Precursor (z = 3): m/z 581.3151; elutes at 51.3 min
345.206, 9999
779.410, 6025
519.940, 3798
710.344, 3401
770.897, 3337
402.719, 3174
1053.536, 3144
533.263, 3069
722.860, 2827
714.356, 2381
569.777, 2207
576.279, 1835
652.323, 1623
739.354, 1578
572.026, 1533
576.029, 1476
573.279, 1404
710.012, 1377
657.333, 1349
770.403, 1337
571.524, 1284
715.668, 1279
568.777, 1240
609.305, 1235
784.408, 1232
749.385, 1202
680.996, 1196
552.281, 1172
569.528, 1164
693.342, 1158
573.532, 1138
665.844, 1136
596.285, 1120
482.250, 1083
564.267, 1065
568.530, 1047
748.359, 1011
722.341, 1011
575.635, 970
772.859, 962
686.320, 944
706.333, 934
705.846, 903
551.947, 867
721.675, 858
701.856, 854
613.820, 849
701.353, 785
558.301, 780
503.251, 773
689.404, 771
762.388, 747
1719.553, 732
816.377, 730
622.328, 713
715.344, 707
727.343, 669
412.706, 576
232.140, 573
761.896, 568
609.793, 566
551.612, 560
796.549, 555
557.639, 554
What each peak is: 232.140 y2 | 689.404 y6 | 345.206 y6++ | 402.719 y7++ | 622.328 y11++ | 665.844 y12++ | 722.860 y13++ | 482.250 y13+++ | 779.410 y14++ | 519.940 y14+++ | 557.639 y15+++ | 1053.536 b10 | 784.408 b15++ | 613.820 y11-NH3++ | 657.333 y12-NH3++ | 714.356 y13-NH3++ | 770.403 y14-H2O++ | 770.897 y14-NH3++ | 575.635 prec-NH3+++
Leading candidate: AIINSGPREDSTRIGR - near certain
Chemical formula: C71H124N26O25 | Calculated mass: 1740.9231 Da | Precursor error: +0.2 ppm | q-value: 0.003 | Organism: Homo sapiens | Observed mass: 1740.923 Da | Stretches of unproven order: G6-E9, S11-I14

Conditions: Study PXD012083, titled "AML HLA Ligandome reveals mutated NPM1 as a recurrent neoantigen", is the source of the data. The sample originates from Homo sapiens. Experimental condition: material: peripheral blood mononuclear cells; clinical group: acute myeloid leukemia; extract: HLA-bound peptides (immunoprecipitation). The peptides were not produced by a protease digestion step. MS/MS fragmentation: CID.